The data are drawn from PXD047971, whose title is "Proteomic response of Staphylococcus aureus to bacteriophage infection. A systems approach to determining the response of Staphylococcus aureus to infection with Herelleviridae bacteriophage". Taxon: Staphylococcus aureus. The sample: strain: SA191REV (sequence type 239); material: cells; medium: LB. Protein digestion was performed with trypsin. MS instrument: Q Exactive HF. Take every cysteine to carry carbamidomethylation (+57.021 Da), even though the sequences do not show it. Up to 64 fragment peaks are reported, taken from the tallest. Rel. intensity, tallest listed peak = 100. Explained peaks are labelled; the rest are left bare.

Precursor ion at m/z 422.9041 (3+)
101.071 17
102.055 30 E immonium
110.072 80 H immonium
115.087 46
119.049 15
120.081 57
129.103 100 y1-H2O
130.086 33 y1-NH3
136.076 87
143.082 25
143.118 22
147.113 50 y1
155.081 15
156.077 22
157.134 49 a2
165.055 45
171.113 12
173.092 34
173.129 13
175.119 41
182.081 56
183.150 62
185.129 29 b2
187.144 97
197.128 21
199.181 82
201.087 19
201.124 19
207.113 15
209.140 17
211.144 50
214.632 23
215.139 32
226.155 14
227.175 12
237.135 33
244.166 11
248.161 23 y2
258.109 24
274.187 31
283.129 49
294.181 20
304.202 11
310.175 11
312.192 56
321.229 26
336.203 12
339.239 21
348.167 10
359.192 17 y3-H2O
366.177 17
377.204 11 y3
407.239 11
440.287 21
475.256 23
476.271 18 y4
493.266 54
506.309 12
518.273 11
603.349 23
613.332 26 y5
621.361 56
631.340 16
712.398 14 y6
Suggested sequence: IAAEGLVHVETK
How sure: good, 90%
Molecular formula: C56H95N15O18
Theoretical neutral mass: 1265.6980 Da
Precursor error: -5.9 ppm
Cleavages seen: 7 of 11
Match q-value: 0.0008
Protein: Elongation factor Ts (tsf, P64054)
Location: 56-67
Species: Staphylococcus aureus
Order taken from the database: I1-A2, A3-L6